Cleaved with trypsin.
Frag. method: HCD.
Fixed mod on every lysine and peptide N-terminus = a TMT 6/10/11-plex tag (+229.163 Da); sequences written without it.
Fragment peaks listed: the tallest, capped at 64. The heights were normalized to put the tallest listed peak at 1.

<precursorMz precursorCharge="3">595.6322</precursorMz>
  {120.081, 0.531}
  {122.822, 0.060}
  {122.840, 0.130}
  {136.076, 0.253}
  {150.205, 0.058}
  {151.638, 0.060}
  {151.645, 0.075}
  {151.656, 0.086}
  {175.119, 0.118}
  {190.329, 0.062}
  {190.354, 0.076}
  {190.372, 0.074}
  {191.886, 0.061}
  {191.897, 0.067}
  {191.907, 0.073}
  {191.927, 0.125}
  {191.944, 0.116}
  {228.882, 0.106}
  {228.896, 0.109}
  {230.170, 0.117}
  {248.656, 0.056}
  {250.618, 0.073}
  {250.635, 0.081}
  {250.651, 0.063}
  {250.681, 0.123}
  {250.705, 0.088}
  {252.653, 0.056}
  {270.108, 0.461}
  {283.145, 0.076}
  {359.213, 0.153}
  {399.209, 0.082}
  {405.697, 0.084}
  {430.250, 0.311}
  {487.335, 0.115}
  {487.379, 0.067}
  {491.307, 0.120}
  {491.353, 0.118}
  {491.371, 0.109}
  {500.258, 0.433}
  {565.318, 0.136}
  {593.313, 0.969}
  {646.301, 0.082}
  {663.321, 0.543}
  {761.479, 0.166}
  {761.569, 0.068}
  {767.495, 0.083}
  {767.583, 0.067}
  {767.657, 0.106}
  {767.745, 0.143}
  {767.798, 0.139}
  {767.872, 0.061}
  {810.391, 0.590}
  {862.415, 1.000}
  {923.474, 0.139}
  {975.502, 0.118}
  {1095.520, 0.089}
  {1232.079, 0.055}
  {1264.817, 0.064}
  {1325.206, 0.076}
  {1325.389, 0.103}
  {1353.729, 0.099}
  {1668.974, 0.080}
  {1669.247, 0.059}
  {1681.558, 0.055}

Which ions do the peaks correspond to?
175.12 [y1], 399.21 [y3], 500.26 [y4], 250.64 [y4²⁺], 663.32 [y5], 810.39 [y6], 405.70 [y6²⁺], 923.47 [y7], 1095.52 [y9], 359.21 [b1], 430.25 [b2], 593.31 [b3], 862.42 [b6], 975.50 [b7], 646.30 [y5-NH3], 565.32 [a3], 270.11 [PGD internal], 120.08 [imm(F)], 136.08 [imm(Y)], 230.17 [intact tag]

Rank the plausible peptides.
EAYPGDIFYTHSR (confident)

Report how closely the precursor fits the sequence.
m/z calculated: 595.6317. Resulting error: +0.9 ppm.